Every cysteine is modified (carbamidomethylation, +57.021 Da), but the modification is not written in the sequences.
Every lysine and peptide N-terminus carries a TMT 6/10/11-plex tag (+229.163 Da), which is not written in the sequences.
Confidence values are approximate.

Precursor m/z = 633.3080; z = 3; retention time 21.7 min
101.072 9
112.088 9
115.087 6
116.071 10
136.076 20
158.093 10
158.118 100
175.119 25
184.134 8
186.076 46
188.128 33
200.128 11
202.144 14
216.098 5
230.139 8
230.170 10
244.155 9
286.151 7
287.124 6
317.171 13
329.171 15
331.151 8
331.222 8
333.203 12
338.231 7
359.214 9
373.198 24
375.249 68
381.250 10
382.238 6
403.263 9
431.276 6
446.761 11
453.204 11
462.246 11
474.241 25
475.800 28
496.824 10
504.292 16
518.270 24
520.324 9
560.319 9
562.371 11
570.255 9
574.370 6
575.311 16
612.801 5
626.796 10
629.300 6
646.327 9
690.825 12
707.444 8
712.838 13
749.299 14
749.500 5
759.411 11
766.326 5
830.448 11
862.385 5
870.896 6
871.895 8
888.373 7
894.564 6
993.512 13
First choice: EDCDRYALQSQQR
P(correct): 99%
Mods: only the fixed ones
Formula: C74[13C]4H125N24[15N]O28S
Monoisotopic mass: 1896.8951 Da
Error: +3.7 ppm
Intensity explained: 35%
Protein: 3-ketoacyl-CoA thiolase, mitochondrial (Acaa2, Q8BWT1)
Precursor neutral mass: 1896.902 Da
Order not fixed by the main ion series: C3-D4, S10-Q12
Ion assignments:
101.072,imm Q
112.088,imm R-NH3
136.076,imm Y
158.093,y1-NH3
175.119,y1
230.170,intact tag
286.151,y2-NH3
331.222,a1
359.214,b1
453.204,b5 2+
474.241,b2
504.292,int. RYAL
518.270,y4
570.255,b7 2+
575.311,y9 2+
626.796,b8 2+
629.300,y5-NH3
646.327,y5
690.825,b9 2+
712.838,y11 2+
749.299,b4
759.411,y6
830.448,y7
888.373,b5-NH3
993.512,y8

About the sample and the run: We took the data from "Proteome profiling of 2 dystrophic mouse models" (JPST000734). The sample was prepared from Mus musculus. Experimental condition: strain: C57BL/6 background; material: tibialis anterior muscle; health: mixed: healthy and Duchenne muscular dystrophy models; time: 16 weeks of age; multiplexed genotypes: wild type, mdx, mdx52 (3 mice each); fraction: IEF fraction 44. Digestion: trypsin. How were the spectra acquired? On Q Exactive, using HCD.